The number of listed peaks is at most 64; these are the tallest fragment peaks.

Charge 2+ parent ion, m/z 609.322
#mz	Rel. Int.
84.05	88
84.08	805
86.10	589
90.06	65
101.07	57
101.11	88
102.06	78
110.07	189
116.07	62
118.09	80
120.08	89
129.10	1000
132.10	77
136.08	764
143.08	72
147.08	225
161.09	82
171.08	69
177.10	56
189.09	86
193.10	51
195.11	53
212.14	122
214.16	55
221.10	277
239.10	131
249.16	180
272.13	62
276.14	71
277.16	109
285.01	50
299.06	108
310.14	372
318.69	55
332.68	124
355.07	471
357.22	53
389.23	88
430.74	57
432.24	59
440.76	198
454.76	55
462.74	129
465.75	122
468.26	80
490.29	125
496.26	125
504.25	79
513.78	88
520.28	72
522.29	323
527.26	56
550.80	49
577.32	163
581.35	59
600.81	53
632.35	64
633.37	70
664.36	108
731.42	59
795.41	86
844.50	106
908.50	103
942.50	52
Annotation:
- y_1, 90.06
- y_2, 147.08
- y_3, 310.14
- y_8, 942.50
- b_2, 276.14
- b_3, 389.23
- b_4, 504.25
- b_5, 632.35
- b_6, 795.41
- b_7, 908.50
- b_7++, 454.76
- y_8-H2O++, 462.74
- b_2-CH4SO, 212.14
- b_6-CH4SO, 731.42
- b_7-CH4SO, 844.50
- a_1, 101.11
- precursor-CH4SO++, 577.32
- precursor-NH3++, 600.81
- int(LDK), 357.22
- int(LDKY), 520.28
- immonium K-NH3, 84.08
- immonium L/I, 86.10
- immonium Y, 136.08
Match: KM[Oxidation]LDKYIYGA, 99%
Elemental formula: C56H88N12O16S
Intensity explained: 44%
Bonds covered: 8 of 9
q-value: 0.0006
Species: Homo sapiens
Precursor neutral mass: 1216.629 Da
Order not shown by the fragments: K1-M2

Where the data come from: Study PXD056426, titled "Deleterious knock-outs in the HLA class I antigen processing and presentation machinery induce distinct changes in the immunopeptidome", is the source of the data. Sample species: Homo sapiens. The sample: strain: HAP1; material: cultured cells; extract: HLA class I immunopeptides (W6/32 immunoprecipitation). Sample preparation did not include digestion with a protease. The measurements used Q Exactive HF as the mass spectrometer and HCD for fragmentation.